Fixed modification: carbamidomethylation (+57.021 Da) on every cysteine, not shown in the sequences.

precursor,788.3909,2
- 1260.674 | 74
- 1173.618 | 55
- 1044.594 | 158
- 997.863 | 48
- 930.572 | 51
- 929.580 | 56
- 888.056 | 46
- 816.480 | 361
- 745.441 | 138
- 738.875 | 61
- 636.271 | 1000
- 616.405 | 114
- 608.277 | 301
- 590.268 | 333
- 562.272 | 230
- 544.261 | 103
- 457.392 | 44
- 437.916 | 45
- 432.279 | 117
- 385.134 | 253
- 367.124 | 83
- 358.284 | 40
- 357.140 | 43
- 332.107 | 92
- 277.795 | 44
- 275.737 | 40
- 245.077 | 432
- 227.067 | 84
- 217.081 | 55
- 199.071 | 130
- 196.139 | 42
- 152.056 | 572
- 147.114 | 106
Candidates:
1. EDASEDLAEAITAIK (99%)
Mods: none
Calculated monoisotopic mass: 1574.7675 Da
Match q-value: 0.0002
Protein: Isocitrate dehydrogenase [NAD] subunit, mitochondrial (idhg-1, Q20049)
Taxon: Caenorhabditis elegans
Measured neutral mass: 1574.767 Da
Explained peaks: 147.114 is y1 | 217.081 is a2 | 227.067 is b2-H2O | 245.077 is b2 | 332.107 is internal SED | 385.134 is b4-H2O | 432.279 is y4 | 616.405 is y6 | 745.441 is y7 | 816.480 is y8 | 929.580 is y9 | 1044.594 is y10 | 1173.618 is y11 | 1260.674 is y12

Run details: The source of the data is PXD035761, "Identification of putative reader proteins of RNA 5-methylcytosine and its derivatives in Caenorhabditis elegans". Organism of origin: Caenorhabditis elegans. The digesting enzyme was trypsin. The mass spectrometer was Q Exactive. Processing: isotope clusters collapsed and converted to charge 1; other peaks left as measured.